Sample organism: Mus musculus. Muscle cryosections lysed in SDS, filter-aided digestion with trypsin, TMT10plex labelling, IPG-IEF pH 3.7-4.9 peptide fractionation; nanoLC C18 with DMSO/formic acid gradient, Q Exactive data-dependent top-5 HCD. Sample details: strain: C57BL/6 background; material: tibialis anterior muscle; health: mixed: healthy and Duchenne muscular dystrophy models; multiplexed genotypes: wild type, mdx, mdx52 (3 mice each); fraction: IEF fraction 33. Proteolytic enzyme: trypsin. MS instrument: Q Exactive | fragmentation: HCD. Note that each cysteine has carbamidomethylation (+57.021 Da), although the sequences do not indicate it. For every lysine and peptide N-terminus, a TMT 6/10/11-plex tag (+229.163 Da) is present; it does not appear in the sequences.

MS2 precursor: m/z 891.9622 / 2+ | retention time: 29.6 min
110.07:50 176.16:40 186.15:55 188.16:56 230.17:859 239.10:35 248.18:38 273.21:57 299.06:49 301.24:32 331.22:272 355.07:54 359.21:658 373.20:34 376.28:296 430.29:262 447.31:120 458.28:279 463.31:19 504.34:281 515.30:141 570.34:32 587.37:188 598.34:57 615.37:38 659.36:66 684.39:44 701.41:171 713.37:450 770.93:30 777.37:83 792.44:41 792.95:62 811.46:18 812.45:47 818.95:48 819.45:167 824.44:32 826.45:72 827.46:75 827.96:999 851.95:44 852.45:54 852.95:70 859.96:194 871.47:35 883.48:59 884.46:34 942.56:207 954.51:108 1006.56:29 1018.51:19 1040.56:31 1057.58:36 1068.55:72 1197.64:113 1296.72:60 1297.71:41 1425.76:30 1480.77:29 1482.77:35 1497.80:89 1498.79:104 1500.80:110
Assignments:
230.17  intact tag
331.22  a1
359.21  b1
376.28  y1
430.29  a2
447.31  y2
458.28  b2
504.34  y3
515.30  b3
587.37  y4-CH4SO
598.34  b4-CH4SO
701.41  y5-CH4SO
713.37  b5-CH4SO
777.37  b5
826.45  b6-CH4SO
827.46  b6-CH4SO iso1
859.96  parent-CH4SO++
942.56  y7-CH4SO
954.51  b7-CH4SO
1006.56  y7
1018.51  b7
1057.58  y8-CH4SO
1068.55  b8-CH4SO
Proposed sequence: EVGM[+15.9949]DLQNM[+15.9949]GAK
Chance of being right: 0.99
Molecular formula: C68[13C]8H129N17[15N]2O25S2
Calculated monoisotopic mass: 1781.9058 Da
Share of listed intensity explained: 62%
Bond coverage: 8 of 11
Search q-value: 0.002
Order not fixed by the main ion series: M4-D5, L6-Q7, N8-M9